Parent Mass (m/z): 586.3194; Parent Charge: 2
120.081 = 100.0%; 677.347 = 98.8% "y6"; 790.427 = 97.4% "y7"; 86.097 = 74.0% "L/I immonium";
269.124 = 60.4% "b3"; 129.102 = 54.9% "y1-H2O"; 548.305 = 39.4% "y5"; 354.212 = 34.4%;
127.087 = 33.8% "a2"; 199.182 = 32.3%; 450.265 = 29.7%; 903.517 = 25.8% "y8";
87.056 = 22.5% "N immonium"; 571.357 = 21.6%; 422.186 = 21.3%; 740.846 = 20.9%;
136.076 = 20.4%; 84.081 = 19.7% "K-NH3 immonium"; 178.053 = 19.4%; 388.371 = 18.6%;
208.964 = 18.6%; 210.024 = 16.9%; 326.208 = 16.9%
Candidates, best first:
1. GPNLIESNLSK - 0.90
Mods: none | Theoretical neutral mass: 1170.6245 Da | Precursor error: -0.2 ppm | Intensity explained: 59% | Cleavages seen: 4 of 10 | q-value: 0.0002 | From protein: Proline iminopeptidase (SAMN05444388_109127, A0A1M5S570) | Order not fixed by the main ion series: G1-N3, S7-K11

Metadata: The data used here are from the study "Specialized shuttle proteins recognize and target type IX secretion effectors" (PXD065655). Sample origin: Flavobacterium johnsoniae. Sample details: strain: CJ1827 (streptomycin-resistant derivative of ATCC 17061); material: cell lysate; medium: Casitone Yeast Extract (CYE); extract: anti-GFP co-immunoprecipitation after DSSO cross-linking. Proteolytic enzyme: trypsin. The spectra were recorded on Q Exactive Plus. The peak lists were processed by MaxQuant, which moves fragments of known charge to their 1+ m/z.